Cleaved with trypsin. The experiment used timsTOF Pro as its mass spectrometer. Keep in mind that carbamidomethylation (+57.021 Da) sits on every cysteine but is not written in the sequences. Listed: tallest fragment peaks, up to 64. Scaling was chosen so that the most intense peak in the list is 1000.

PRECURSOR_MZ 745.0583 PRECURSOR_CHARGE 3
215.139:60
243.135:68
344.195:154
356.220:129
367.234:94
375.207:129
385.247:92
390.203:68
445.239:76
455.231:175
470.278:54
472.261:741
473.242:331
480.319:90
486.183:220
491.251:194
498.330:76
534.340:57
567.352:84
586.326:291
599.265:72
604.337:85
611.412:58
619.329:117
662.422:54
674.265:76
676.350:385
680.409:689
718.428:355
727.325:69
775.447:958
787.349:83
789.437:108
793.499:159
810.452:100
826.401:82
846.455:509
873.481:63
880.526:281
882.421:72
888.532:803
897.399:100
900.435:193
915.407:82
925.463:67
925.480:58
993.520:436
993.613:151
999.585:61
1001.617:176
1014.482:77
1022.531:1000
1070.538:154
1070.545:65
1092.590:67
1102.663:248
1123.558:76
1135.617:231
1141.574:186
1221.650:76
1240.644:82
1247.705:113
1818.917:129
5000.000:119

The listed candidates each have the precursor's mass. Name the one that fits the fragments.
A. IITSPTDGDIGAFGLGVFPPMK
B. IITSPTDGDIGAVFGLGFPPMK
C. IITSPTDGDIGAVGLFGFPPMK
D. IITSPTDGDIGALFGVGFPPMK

B, i.e. IITSPTDGDIGAVFGLGFPPMK.

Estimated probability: 99%
Fragment annotation:
375.207,y_3
472.261,y_4
619.329,y_5
676.350,y_6
789.437,y_7
846.455,y_8
993.520,y_9
1092.590,y_10
1818.917,y_18
900.435,b_9
1070.538,b_11
1141.574,b_12
1240.644,b_13
455.231,y_4-NH3
882.421,b_9-H2O
1123.558,b_12-H2O
486.183,internal-PTDGD
599.265,internal-PTDGDI
Probable second peptide in the scan: ALLSILSIPLPTPR (2+, m/z 745.97): b_4 385.247, b_5 498.330, b_6 611.412, y_6 680.409, y_7 793.499, y_8 880.526, y_9 993.613